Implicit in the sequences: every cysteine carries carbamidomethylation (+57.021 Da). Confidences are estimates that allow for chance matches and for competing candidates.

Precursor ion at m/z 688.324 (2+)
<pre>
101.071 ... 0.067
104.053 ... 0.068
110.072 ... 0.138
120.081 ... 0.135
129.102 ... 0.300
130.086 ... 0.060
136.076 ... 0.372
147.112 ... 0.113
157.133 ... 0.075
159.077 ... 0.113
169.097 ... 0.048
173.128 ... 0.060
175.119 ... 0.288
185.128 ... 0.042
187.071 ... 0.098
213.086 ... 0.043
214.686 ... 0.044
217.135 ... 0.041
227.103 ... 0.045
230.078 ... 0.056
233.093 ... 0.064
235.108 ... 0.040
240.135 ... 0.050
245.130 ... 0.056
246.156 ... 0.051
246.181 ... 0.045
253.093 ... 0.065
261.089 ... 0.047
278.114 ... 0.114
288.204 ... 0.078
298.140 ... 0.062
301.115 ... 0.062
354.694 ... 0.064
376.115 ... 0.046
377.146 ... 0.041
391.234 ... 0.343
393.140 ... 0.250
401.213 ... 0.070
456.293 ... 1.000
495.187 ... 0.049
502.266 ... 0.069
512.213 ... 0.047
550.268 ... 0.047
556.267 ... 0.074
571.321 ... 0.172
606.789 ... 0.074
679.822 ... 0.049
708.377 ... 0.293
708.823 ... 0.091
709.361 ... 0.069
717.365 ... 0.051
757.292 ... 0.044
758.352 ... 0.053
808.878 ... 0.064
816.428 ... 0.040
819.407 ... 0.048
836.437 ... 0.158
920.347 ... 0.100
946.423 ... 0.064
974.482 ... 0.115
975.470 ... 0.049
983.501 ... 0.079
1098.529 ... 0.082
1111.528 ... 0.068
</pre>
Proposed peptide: YNDFQHDPLAR (0.99)
Calculated mass: 1374.6317 Da; Matched intensity: 57%; Bonds covered: 9 of 10; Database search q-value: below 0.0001; Protein match: Phospholipase B-like (DPMN_083818, A0A9D4BIT9); Observed mass: 1374.633 Da
Ions assigned: 175.119 [y1]; 246.156 [y2]; 456.293 [y4]; 571.321 [y5]; 708.377 [y6]; 354.694 [y6++]; 836.437 [y7]; 983.501 [y8]; 1098.529 [y9]; 606.789 [y10++]; 278.114 [b2]; 393.140 [b3]; 920.347 [b7]; 819.407 [y7-NH3]; 261.089 [b2-NH3]; 376.115 [b3-NH3]; 157.133 [int(LA-CO)]; 185.128 [int(LA)]; 213.086 [int(DP)]; 230.078 [int(ND)]; 253.093 [int(HD)]; 377.146 [int(NDF)]; 101.071 [imm(Q)]; 110.072 [imm(H)]; 120.081 [imm(F)]; 136.076 [imm(Y)]

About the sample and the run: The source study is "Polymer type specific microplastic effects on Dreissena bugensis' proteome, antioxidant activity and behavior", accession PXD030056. The biological material was derived from Dreissena rostriformis bugensis. Recorded for this sample: material: digestive gland. Enzyme used for proteolysis: trypsin. The instrument was Q Exactive HF-X.